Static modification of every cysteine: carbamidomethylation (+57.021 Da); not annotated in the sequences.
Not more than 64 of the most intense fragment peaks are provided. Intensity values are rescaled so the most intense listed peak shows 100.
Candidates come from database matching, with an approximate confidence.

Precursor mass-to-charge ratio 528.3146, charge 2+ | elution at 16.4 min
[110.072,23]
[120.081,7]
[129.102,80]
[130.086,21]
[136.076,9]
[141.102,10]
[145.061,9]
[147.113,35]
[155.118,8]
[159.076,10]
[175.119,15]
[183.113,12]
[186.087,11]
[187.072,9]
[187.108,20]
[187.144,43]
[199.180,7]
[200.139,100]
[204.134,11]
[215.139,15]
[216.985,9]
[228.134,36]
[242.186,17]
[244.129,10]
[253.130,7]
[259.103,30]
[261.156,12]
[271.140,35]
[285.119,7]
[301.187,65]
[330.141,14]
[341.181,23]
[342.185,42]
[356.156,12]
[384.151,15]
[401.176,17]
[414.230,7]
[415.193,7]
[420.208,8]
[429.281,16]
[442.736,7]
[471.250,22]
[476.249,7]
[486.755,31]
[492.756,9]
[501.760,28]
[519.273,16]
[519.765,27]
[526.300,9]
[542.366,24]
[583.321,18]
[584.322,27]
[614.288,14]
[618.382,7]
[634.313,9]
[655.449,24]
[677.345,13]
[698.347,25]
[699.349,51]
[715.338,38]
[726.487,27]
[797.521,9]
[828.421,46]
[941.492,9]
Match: SGNAAILKPGK
Posterior probability: 99%
Other possibilities: none in contention
Theoretical neutral mass: 1054.6135 Da; Intensity explained: 31%; Bond coverage: 9 of 10; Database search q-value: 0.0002; Taxon: Phaffia rhodozyma; Measured neutral mass: 1054.615 Da; Order not shown by the fragments: S1-G2
Fragment annotation: y1-H2O (129.102), y1-NH3 (130.086), b2 (145.061), y1 (147.113), y2-NH3 (187.108), y2 (204.134), b3 (259.103), y3 (301.187), b4 (330.141), b5-NH3 (384.151), b5 (401.176), y4 (429.281), y5 (542.366), y6 (655.449), y7 (726.487), y8 (797.521)

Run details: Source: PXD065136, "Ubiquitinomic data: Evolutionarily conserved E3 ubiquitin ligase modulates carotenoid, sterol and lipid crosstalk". The sample material stems from Phaffia rhodozyma. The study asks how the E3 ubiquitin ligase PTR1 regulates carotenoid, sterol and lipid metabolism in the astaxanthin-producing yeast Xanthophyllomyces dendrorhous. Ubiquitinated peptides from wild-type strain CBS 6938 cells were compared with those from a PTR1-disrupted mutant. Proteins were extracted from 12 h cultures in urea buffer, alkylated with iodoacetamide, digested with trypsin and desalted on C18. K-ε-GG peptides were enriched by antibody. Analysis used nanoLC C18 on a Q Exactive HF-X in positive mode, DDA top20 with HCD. The proteins were cleaved with trypsin. Instrument used: Q Exactive HF-X. Fragmentation used: HCD.